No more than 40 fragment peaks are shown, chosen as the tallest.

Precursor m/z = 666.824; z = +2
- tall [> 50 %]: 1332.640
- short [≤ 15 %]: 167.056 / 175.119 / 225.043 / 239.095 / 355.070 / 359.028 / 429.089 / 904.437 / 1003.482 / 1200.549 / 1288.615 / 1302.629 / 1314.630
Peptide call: VTEYTTSVASPR with a sodium ion in place of a proton (+21.982 Da) (unlocalised)
Match probability: 0.30
Observed mass: 1331.633 Da
Interpreted peaks:
- prec, 1332.640
- y1, 175.119

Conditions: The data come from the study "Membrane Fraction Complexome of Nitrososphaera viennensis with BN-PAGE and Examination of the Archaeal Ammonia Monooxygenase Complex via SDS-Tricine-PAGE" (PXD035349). The sample was taken from Nitrososphaera viennensis EN76. Recorded for this sample: strain: EN76; material: membrane fraction; medium: freshwater medium with ammonium chloride and pyruvate; setting: continuous bioreactor culture; extract: n-dodecyl-beta-D-maltoside solubilised membrane proteins, gel bands. Enzymatic digestion was performed using trypsin. The peptides were measured on Q Exactive HF. Note that fragments of known charge are reported as if singly charged.